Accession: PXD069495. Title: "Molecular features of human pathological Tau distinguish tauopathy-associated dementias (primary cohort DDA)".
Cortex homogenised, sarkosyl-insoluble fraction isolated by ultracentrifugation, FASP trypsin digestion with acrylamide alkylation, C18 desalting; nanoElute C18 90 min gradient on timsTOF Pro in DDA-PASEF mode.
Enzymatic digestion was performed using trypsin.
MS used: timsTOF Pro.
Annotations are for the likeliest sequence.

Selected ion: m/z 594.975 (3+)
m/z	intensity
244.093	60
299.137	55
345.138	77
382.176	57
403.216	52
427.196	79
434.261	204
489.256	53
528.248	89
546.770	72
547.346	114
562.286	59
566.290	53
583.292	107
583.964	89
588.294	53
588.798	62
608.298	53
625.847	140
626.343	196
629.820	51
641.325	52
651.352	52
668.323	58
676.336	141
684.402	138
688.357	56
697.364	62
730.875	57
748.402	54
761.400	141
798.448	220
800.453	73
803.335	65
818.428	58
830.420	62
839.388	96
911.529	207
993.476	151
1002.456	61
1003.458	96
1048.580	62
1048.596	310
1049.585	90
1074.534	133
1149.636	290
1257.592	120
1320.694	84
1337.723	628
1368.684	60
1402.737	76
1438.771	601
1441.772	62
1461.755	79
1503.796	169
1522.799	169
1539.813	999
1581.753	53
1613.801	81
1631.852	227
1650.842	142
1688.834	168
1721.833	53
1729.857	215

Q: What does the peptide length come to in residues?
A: Residue count: 16.

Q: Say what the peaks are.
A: 434.261 -> y4; 547.346 -> y5; 684.402 -> y6; 798.448 -> y7; 911.529 -> y8; 1048.596 -> y9; 1149.636 -> y10; 625.847 -> y11^2; 1337.723 -> y12; 1438.771 -> y13; 1539.813 -> y14; 244.093 -> b2; 345.138 -> b3; 1320.694 -> y12-NH3; 1522.799 -> y14-NH3; 761.400 -> y14-H2O^2; 1650.842 -> y15-NH3; 427.196 -> internal STTH; 626.343 -> y11^2+i

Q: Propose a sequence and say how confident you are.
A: DQTTSTTHINHISTVK
Estimated confidence: secure, 99%

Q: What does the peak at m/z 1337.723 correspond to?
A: The peak at m/z 1337.723 is assigned to y12, which represents the last 12 residues (STTHINHISTVK), charge 1+.